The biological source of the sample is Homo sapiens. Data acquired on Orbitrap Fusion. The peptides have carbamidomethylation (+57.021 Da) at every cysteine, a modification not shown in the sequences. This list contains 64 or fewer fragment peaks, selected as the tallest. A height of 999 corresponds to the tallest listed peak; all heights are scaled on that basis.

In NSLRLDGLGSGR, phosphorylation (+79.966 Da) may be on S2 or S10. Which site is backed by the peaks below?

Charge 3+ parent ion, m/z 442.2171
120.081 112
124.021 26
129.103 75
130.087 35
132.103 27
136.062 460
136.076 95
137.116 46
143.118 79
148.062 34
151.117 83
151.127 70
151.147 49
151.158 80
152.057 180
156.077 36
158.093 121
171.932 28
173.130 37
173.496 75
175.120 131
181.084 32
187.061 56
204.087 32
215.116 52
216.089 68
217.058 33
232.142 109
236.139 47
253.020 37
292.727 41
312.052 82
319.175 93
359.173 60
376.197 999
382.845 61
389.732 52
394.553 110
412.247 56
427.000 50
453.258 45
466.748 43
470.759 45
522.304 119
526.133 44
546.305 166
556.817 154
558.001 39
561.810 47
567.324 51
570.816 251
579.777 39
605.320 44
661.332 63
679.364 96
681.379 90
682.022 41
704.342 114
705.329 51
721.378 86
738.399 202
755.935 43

Modification site S2, peptide NS(+79.97)LRLDGLGSGR. Evidence: y4 at 376.197, y10²⁺ at 522.304 and y6 at 546.305. Fits S2. Does not fit S10.

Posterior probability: 99%
Ions assigned: 376.197 (y4), 738.399 (b7-H3PO4), 546.305 (y6), 556.817 (y11-H3PO4²⁺), 175.120 (y1), 158.093 (y1-NH3), 522.304 (y10²⁺), 232.142 (y2), 319.175 (y3), 681.379 (b6-H3PO4), 661.332 (y7), 359.173 (y4-NH3), 215.116 (y2-NH3), 236.139 (y5-H2O²⁺), 453.258 (b4-H3PO4)